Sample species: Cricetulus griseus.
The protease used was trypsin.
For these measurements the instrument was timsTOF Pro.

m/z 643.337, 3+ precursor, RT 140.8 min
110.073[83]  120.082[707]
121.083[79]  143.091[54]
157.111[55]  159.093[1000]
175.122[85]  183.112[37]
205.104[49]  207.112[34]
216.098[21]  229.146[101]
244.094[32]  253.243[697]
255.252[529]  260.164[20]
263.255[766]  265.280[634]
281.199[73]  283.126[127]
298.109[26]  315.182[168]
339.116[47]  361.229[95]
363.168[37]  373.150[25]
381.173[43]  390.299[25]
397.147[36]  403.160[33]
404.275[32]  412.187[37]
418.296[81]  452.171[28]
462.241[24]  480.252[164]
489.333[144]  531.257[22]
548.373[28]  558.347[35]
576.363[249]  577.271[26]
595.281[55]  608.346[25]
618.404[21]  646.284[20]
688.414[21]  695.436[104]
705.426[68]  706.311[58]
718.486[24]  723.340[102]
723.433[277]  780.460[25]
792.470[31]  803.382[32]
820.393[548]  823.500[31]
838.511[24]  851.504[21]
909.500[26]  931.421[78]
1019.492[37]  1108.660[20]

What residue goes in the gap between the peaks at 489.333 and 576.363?
Observed 87.030, residue mass 87.032, matched to serine (S).

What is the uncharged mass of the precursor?
1926.989 Da, which is the difference m/z − 1.00728 multiplied by 3.

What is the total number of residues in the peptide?
14 residues in total.

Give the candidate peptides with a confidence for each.
(tmtpro)-LASFWAQPQDAFSR (confident, 99%)

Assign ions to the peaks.
120.082 = imm F | 159.093 = imm W | 216.098 = int QD-CO | 244.094 = int QD | 390.299 = a(1) | 418.296 = b(1) | 462.241 = y(4)-H2O | 480.252 = y(4) | 489.333 = b(2) | 548.373 = a(3) | 558.347 = b(3)-H2O | 576.363 = b(3) | 577.271 = y(5)-H2O | 595.281 = y(5) | 646.284 = int PQDAFS | 695.436 = a(4) | 705.426 = b(4)-H2O | 706.311 = y(6)-NH3 | 723.340 = y(6) | 723.433 = b(4) | 820.393 = y(7) | 909.500 = b(5) | 931.421 = y(8)-NH3 | 1019.492 = y(9)

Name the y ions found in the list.
y4, y5, y6, y7 and y9.

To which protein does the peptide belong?
Acylglycerol kinase, mitochondrial (Agk, G3HGK7), residues 282 to 295.